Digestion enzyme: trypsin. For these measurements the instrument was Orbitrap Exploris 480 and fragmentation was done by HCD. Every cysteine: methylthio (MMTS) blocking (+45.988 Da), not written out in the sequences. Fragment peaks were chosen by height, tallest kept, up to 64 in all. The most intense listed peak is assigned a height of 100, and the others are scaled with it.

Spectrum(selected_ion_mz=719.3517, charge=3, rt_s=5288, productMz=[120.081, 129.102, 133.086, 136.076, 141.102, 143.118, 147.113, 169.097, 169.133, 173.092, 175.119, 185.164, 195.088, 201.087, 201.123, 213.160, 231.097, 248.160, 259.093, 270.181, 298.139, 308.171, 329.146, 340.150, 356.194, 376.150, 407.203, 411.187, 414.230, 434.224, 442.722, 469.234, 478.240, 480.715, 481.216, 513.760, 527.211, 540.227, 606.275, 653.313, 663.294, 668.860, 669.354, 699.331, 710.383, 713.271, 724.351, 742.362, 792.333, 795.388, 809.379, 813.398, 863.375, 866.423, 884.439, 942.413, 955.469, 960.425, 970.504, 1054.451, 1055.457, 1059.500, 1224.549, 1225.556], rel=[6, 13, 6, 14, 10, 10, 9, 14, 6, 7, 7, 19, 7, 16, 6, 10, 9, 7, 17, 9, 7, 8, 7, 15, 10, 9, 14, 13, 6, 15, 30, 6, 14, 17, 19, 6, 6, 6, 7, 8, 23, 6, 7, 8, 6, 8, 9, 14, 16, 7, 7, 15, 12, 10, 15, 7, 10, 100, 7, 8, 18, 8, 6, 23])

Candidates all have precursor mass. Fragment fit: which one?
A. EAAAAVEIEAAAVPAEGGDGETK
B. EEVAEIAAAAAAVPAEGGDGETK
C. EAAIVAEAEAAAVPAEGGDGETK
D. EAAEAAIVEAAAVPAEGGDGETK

Result: B, EEVAEIAAAAAAVPAEGGDGETK.

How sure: 0.99
Peak assignments: 147.113: y1, 248.160: y2, 434.224: y4, 606.275: y6, 663.294: y7, 792.333: y8, 863.375: y9, 960.425: y10, 480.715: y10++, 1059.500: y11, 259.093: b2, 742.362: b7, 813.398: b8, 884.439: b9, 955.469: b10, 129.102: y1-H2O, 942.413: y10-H2O, 699.331: y16-NH3++, 340.150: b3-H2O, 411.187: b4-H2O, 540.227: b5-H2O, 653.313: b6-H2O, 724.351: b7-H2O, 795.388: b8-H2O, 866.423: b9-H2O, 231.097: a2, 141.102: int PA-CO, 169.097: int PA, 173.092: int AE-CO, 201.087: int AE, 298.139: int PAE, 527.211: int PAEGGD, 481.216: y10++ 13C